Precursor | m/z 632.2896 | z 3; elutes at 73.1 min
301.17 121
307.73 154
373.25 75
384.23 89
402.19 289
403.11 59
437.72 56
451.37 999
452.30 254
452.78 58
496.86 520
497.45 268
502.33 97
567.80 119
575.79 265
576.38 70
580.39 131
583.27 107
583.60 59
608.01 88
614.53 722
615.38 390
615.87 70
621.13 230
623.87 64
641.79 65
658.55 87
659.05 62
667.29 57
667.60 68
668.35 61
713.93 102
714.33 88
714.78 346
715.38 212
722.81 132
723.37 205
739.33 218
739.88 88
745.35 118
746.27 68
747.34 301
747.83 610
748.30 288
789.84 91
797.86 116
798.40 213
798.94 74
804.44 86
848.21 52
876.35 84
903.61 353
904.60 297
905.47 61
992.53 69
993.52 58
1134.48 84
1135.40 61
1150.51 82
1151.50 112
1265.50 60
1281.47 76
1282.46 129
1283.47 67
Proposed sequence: NSVTPDM(+15.99)MEEMYK(+304.21) [0.75]; or NSVTP(+15.99)DMMEEMYK(+304.21) [0.20]
From protein: Large ribosomal subunit protein uL18 (RPL5, P46777)
Protein positions: 229-241
Protein's organism: Homo sapiens
Precursor neutral mass: 1893.847 Da
Assigned peaks for the leading candidate: 301.17 is b3; 307.73 is b6(2+) or y2(2+); 373.25 is y3(2+); 384.23 is b4-18; 402.19 is b4; 403.11 is b4+i; 451.37 is y1; 452.30 is y1+i; 502.33 is y5(2+) or b9-18(2+); 567.80 is y6(2+); 575.79 is b10(2+); 614.53 is y2; 615.38 is y2+i; 713.93 is b12-18(2+); 722.81 is b12(2+); 745.35 is y3; 746.27 is y3+i; 747.83 is y9(2+); 797.86 is y10(2+); 1134.48 is y6; 1135.40 is y6+i; 1150.51 is b10; 1281.47 is b11

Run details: Species sampled: Homo sapiens. enzyme=trypsin. Acquisition: CID on Orbitrap Fusion Lumos. The fragment scans are low resolution (about ±0.5 m/z).